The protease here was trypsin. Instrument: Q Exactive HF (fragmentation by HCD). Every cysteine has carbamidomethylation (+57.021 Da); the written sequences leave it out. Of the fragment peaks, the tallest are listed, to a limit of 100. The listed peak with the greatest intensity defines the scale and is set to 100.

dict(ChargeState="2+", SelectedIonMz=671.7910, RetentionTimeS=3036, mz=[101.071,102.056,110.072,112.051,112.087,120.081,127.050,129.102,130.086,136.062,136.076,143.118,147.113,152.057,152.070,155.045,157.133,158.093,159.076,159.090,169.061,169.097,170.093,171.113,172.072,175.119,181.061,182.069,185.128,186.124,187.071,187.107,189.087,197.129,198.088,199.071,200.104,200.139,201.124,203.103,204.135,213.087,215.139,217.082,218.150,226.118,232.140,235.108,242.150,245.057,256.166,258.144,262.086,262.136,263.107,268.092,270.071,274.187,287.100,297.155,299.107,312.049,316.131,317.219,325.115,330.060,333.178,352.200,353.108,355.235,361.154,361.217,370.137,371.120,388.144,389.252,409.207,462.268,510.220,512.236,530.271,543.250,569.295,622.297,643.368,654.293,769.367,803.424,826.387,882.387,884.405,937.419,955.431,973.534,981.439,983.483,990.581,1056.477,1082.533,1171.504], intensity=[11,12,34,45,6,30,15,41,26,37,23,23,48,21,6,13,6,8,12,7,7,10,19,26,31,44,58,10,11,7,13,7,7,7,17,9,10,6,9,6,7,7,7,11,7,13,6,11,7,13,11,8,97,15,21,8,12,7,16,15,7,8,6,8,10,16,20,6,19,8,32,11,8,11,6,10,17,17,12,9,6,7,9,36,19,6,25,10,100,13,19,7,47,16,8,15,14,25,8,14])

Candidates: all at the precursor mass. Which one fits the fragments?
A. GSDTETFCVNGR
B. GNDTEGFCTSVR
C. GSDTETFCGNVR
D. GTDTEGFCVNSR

Best fit: B
The counts of b and y ions that match are 2 for A, 13 for B, 2 for C and 2 for D.

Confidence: 99%
Fragment matches: imm(E) (102.056) | imm(R-NH3) (112.087) | imm(F) (120.081) | b2-NH3 (155.045) | y1-NH3 (158.093) | b2 (172.072) | y1 (175.119) | b3-NH3 (270.071) | y2 (274.187) | b3 (287.100) | y3 (361.217) | b4-H2O (370.137) | b4-NH3 (371.120) | b4 (388.144) | y4 (462.268) | y5 (622.297) | y6 (769.367) | y7 (826.387) | y8-H2O (937.419) | y8 (955.431) | y9 (1056.477) | y10 (1171.504)